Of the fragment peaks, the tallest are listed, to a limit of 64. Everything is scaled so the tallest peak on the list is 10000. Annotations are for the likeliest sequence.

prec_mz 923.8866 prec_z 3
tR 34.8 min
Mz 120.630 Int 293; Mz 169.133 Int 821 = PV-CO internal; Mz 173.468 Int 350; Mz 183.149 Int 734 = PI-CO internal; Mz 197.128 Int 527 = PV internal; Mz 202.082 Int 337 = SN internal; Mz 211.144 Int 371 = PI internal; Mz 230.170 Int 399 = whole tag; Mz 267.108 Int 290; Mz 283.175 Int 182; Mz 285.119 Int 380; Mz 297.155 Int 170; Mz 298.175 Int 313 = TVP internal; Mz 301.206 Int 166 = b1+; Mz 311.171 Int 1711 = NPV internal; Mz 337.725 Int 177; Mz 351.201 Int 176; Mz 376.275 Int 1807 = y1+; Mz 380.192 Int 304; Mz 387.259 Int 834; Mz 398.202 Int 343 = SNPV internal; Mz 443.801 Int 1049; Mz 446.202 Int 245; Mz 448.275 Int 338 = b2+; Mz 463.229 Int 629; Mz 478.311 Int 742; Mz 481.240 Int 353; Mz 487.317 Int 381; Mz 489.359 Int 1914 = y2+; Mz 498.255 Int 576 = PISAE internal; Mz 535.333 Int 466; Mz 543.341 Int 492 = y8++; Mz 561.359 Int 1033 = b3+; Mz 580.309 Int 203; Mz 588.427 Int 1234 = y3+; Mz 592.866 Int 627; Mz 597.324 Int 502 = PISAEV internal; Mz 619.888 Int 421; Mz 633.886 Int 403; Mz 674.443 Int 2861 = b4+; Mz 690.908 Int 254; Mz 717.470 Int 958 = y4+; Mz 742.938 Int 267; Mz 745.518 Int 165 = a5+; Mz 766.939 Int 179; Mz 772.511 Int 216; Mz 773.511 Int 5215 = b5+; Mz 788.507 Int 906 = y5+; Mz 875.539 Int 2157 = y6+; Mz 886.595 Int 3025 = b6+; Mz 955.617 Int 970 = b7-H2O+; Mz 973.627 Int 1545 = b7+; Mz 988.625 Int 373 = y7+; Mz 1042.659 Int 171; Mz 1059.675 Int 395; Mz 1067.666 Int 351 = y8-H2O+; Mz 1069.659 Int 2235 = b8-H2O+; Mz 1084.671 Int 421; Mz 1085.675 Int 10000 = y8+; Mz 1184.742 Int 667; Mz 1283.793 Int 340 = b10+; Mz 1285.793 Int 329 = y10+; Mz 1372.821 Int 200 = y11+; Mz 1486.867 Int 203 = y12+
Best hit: [TMT6plex]-AFILVISNPVNSTVPISAEVLK[TMT6plex]
Certainty: confident
Calculated monoisotopic mass: 2768.6457 Da
Matched intensity: 80%
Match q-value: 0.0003
Protein match: Malate dehydrogenase (CTHT_0070260, G0SHJ7)
Protein positions: 113-134
Species: Chaetomium thermophilum
Neutral mass: 2768.638 Da

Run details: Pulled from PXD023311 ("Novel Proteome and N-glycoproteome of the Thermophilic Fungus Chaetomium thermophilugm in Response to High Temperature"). Source organism: Thermochaetoides thermophila. The sample: strain: CGMCC 3.17990; material: mycelium; medium: CCM medium; time: 3 days growth; temperature: 30, 50 and 55 °C mixed in one TMT set; fraction: 13. The protease used was trypsin. The measurements used Q Exactive Plus as the mass spectrometer and HCD for fragmentation.